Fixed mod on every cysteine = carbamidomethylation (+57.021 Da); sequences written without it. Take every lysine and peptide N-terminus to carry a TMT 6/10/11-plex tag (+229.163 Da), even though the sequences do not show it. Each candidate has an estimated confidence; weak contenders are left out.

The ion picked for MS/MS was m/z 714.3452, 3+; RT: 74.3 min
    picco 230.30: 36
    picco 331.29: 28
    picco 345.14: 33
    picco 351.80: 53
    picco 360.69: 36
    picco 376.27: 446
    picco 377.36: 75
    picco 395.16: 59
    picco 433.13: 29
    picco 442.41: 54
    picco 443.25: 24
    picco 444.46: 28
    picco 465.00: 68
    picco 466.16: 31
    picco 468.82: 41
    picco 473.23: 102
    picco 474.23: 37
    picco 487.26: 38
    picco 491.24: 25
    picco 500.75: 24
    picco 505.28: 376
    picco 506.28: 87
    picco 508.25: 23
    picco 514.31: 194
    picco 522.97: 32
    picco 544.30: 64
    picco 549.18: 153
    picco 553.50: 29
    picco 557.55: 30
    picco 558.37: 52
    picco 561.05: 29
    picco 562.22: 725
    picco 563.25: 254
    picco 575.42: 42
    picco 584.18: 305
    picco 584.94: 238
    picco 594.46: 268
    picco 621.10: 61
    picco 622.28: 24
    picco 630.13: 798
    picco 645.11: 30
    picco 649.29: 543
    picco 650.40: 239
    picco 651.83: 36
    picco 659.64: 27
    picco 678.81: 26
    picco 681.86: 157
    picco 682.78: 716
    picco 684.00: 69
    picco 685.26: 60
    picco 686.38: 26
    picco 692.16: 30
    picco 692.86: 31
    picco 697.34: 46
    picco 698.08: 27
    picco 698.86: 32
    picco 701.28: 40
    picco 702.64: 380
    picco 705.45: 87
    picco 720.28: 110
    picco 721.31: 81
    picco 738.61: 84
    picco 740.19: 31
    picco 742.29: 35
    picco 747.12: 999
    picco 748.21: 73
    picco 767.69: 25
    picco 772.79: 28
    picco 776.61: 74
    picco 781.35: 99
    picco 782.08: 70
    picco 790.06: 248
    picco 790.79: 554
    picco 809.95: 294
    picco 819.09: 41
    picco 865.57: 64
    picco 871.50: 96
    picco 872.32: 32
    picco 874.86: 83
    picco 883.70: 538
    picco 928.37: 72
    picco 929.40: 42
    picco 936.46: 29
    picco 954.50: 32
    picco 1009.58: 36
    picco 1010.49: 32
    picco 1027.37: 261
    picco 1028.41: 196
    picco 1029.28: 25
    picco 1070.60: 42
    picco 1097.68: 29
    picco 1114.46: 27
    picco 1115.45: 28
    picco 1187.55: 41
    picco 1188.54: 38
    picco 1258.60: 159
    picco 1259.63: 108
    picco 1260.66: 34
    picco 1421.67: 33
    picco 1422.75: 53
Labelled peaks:
747.12 b12^2
630.13 b10^2
562.22 y3
790.79 b13^2
649.29 y4
883.70 b15^2 or y6
376.27 y1
702.64 b11-H2O^2
505.28 y2
809.95 b14-H2O^2
594.46 b9^2
1027.37 b8
563.25 y3+i
650.40 y4+i
1028.41 b8+i
514.31 b8^2
1258.60 b10
549.18 y8-NH3^2 or y8-H2O^2
720.28 y5
1259.63 b10+i
473.23 b2
781.35 b13-H2O^2
871.50 b6
506.28 y2+i
874.86 b15-H2O^2 or b15-NH3^2
377.36 y1+i
928.37 b7
544.30 y3-H2O
685.26 b4
929.40 b7+i
1187.55 b9
1188.54 b9+i
487.26 y2-H2O
474.23 b2+i
742.29 b5
345.14 b1
1421.67 b11
954.50 y7
872.32 b6+i
936.46 y7-H2O
1114.46 y8
686.38 b4+i
Likeliest peptide: DQPDGEGVCAYASGEK
P(correct): 0.99
Taxon: Paratrimastix pyriformis; Observed mass: 2140.014 Da; Order not shown by the fragments: P3-D4

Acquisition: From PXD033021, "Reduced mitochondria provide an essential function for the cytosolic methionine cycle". The sample analysed here came from Paratrimastix pyriformis. Experimental condition: material: cells; tmt channels: differential centrifugation subcellular fractions (LOPIT). The digestion used trypsin. Fragment spectra were generated by CID and measured on Orbitrap Fusion. Expect fragment mass errors of up to 0.5 m/z.